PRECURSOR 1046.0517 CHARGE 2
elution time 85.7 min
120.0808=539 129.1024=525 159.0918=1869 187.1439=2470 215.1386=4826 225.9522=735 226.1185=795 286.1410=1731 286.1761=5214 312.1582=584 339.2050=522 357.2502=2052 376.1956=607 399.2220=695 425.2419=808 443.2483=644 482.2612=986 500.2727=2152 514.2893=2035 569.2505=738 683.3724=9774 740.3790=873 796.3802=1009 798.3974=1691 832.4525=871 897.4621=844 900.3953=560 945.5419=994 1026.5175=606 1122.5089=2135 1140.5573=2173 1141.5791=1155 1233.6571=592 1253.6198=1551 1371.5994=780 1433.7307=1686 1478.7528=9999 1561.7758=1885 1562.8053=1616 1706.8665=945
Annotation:
357.2502 → y3
683.3724 → y6
798.3974 → y7
897.4621 → y8
1026.5175 → y9
1140.5573 → y10
1253.6198 → y11
1478.7528 → y13
1706.8665 → y15
215.1386 → b2
286.1761 → b3
500.2727 → b5
129.1024 → y1-H2O
482.2612 → b5-H2O
187.1439 → a2
226.1185 → internal-PQ
286.1410 → internal-AVD
312.1582 → internal-VDP
339.2050 → internal-LPQ
399.2220 → internal-LAVD
425.2419 → internal-VDLP
ID: TLAVDLPQINEVDPNDPLK (firm, 99%)
Modified residues: none | Elemental formula: C92H151N23O32 | Explained intensity: 70% | Bonds covered: 12 of 18 | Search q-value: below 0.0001 | Protein: SGNH hydrolase-type esterase domain-containing protein (LOC101247090, A0A3Q7FQ67) | Position in protein: 217-235 | Precursor neutral mass: 2090.089 Da | Order not shown by the fragments: T1-L2, P7-Q8, P14-D16, P17-K19

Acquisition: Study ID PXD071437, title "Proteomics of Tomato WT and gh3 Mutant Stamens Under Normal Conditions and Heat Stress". The sample comes from Solanum lycopersicum. Stamens ground, lysed in SDT buffer, FASP tryptic digestion, nano-UPLC coupled to Q Exactive Plus orbitrap mass spectrometer. Conditions of this sample: strain: Micro-Tom; material: stamens from 10 mm floral buds. Peptides were produced with trypsin as the protease.